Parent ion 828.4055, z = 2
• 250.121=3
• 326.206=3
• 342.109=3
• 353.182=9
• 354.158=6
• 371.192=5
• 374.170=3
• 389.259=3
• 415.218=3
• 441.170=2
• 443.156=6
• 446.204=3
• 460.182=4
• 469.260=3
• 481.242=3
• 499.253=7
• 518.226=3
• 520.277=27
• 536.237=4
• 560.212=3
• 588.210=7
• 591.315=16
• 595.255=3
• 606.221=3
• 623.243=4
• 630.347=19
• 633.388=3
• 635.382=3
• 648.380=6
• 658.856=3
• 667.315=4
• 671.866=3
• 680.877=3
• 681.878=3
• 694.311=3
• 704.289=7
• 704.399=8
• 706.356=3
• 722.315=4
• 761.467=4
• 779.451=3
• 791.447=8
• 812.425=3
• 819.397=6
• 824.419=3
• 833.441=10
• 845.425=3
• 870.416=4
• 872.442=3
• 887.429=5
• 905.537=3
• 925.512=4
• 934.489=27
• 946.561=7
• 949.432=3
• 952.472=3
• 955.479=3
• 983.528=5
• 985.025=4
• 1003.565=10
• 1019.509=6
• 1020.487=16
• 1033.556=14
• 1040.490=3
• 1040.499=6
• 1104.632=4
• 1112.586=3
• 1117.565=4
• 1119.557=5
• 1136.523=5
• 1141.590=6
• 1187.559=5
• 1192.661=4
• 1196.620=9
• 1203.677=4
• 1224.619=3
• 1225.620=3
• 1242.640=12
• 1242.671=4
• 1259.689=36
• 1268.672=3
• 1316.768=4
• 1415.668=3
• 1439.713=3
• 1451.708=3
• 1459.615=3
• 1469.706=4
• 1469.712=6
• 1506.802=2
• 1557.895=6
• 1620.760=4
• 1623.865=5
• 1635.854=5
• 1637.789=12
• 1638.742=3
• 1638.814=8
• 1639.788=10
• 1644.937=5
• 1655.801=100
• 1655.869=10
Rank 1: WN(+0.98)GTYVTELAPFEK - firm, 98%
Modifications: deamidation on N2 | Formula: C78H110N16O24 | Theoretical neutral mass: 1654.7879 Da | Mass error: +5.2 ppm | Intensity explained: 39% | Cleavages seen: 8 of 13 | Protein match: Peptide methionine sulfoxide reductase MsrA (msrA, A0A3M7LF26) | Residues the ladder does not order: N2-T4, P11-K14
Marked peaks:
| m/z | ion |
|---|---|
| 342.109 | b3-NH3 |
| 374.170 | PFE internal |
| 415.218 | TELA internal |
| 443.156 | b4-NH3 |
| 460.182 | b4 |
| 520.277 | y4 |
| 591.315 | y5 |
| 595.255 | a5 |
| 606.221 | b5-NH3 |
| 623.243 | b5 |
| 704.399 | y6 |
| 722.315 | b6 |
| 819.397 | p-H2O^2 |
| 833.441 | y7 |
| 934.489 | y8 |
| 1033.556 | y9 |
| 1136.523 | b10 |
| 1196.620 | y10 |
| 1451.708 | y13-H2O |
| 1469.712 | y13 |
| 1655.801 | p |

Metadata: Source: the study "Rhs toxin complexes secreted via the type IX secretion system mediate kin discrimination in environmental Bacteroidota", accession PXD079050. Sample from Chryseobacterium nematophagum. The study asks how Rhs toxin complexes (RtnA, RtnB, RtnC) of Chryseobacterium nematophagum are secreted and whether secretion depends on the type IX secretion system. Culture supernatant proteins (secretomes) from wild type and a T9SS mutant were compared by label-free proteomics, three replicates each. Recorded for this sample: material: culture supernatant (secreted proteins); time: overnight culture; extract: TCA precipitation. The digestion used trypsin. Spectrometer: timsTOF HT.